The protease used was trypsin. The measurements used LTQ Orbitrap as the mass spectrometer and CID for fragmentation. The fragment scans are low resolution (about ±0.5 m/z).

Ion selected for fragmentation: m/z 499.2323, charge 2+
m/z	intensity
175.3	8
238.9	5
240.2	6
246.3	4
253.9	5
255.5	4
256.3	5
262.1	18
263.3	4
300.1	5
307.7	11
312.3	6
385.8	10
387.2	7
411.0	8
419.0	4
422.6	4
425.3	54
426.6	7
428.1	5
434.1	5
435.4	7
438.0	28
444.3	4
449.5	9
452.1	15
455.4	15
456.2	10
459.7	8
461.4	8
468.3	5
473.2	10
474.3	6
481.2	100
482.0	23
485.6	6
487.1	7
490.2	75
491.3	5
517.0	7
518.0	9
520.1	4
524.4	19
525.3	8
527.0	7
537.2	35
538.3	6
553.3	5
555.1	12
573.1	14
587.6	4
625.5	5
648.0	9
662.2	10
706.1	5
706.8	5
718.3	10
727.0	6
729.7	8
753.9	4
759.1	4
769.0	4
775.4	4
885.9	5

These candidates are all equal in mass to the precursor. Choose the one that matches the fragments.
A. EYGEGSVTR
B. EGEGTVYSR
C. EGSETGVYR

Result: B, EGEGTVYSR. b and y ions matched to peaks: 2 for A, 7 for B and 1 for C.

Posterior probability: 99%
Annotated peaks: y1 (175.3); y2 (262.1); y3 (425.3); precursor-H2O^2 (490.2); y4 (524.4); y4 iso1 (525.3); y5 (625.5); b7-H2O (718.3)